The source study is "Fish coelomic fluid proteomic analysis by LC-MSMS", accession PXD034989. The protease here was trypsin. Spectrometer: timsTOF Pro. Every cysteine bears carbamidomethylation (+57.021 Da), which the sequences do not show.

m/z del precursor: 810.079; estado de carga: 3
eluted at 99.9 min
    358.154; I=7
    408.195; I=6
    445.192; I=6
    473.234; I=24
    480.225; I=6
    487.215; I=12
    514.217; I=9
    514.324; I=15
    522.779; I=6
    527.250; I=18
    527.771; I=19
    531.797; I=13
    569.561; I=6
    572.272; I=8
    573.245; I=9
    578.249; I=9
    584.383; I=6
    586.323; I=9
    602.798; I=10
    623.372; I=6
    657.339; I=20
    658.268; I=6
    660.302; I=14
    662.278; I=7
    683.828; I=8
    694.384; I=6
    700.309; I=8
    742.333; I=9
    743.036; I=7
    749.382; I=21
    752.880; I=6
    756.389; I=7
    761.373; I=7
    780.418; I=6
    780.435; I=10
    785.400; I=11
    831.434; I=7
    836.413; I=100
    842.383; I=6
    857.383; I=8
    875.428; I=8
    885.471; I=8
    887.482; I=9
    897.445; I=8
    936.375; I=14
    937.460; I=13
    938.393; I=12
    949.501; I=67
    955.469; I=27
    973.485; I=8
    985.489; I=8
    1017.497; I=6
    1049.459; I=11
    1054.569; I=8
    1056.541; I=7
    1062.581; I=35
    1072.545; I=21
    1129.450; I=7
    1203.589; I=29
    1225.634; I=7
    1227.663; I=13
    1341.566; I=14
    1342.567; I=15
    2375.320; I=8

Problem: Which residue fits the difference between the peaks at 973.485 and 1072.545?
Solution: Observed difference: 99.060. Matching residue: valine (V). Residue mass: 99.068.

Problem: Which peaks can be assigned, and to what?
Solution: y3 at 473.234, y4 at 586.323, y5 at 749.382, y6 at 836.413, y7 at 949.501, y8 at 1062.581, y8^2 at 531.797, y9 at 1225.634, b6 at 657.339, b7 at 785.400, b9 at 973.485, b10 at 1072.545, b11 at 1203.589, y8-18^2 at 522.779, b9-18 at 955.469, int. MYL at 408.195, int. ESLD at 445.192, int. SYIY at 527.250

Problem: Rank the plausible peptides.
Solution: LVESLDQSTVMYLISYIYYK
Probability correct: 0.99